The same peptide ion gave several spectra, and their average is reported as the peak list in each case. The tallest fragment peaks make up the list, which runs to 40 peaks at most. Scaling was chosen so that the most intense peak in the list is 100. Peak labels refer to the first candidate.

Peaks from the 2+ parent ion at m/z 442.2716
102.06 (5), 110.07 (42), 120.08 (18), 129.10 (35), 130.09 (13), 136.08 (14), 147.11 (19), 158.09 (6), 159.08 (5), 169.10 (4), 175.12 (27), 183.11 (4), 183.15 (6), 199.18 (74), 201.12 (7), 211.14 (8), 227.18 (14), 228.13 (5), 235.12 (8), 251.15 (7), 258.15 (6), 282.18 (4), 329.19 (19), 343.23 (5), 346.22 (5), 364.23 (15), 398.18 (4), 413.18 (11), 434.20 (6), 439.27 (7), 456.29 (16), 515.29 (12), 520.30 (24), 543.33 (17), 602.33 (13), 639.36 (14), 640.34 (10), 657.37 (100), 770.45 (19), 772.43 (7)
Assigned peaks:
- y_1 +R, 175.12
- y_4 +PAI, 456.29
- y_5 +S, 543.33
- y_6 +N, 657.37
- y_6^2, 329.19
- y_7 +I, 770.45
- b_2 +II, 227.18
- y_1-NH3, 158.09
- y_4-NH3, 439.27
- y_6-H2O, 639.36
- y_6-NH3, 640.34
- a_2, 199.18
- int. PA, 169.10
- int. IN, 228.13
- int. PAI, 282.18
Sequence: IINSPAIR (0.99)
Modified residues: none
Monoisotopic mass: 882.5287 Da
Explained intensity: 53%
Order not fixed by the main ion series: P5-I7

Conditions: Source species: Escherichia coli. Peptide fragmentation: HCD.